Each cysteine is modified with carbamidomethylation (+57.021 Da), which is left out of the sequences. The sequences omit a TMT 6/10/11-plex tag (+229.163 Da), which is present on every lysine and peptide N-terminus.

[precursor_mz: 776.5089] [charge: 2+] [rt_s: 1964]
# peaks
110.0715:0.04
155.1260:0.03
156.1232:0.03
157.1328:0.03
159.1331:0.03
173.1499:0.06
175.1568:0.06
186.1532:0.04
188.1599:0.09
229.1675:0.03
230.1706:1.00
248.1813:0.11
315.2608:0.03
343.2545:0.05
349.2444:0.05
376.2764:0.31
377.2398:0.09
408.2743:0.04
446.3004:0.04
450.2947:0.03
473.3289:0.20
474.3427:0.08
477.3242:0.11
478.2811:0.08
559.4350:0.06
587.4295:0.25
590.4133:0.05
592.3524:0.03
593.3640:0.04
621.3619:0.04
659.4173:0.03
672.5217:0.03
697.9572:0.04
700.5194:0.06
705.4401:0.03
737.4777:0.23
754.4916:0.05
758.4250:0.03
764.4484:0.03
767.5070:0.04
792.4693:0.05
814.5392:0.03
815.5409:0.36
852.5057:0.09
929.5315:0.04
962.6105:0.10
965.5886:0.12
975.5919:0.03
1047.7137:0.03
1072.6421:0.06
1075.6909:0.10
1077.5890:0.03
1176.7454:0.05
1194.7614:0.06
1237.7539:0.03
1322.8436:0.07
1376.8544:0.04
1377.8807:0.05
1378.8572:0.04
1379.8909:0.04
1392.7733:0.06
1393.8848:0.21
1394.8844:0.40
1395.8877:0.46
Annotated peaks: 230.1706 -> tag ion, 376.2764 -> y1, 477.3242 -> y2, 559.4350 -> a1, 587.4295 -> b1, 590.4133 -> y3, 672.5217 -> a2, 700.5194 -> b2, 737.4777 -> y4, 767.5070 -> precursor-H2O(2+), 815.5409 -> b3, 852.5057 -> y5, 962.6105 -> b4, 965.5886 -> y6, 1075.6909 -> b5, 1176.7454 -> b6
Putative peptide: KIDFLTK
Conf.: high, 99%
Other possibilities: n/a
Theoretical neutral mass: 1551.0005 Da
Precursor error: +1.8 ppm
Intensity explained: 47%
Bond coverage: 6 of 6
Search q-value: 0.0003
Neutral mass: 1551.003 Da

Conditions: Sample origin: Homo sapiens. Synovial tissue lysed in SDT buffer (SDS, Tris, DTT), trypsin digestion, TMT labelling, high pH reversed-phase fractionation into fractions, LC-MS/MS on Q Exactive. Sample details: run type: fraction series; material: synovial tissue; mixed groups: rheumatoid arthritis pools and osteoarthritis pools; extract: high pH reversed-phase peptide fraction. The digesting enzyme was trypsin. Instrument used: Q Exactive. Fragmentation used: HCD.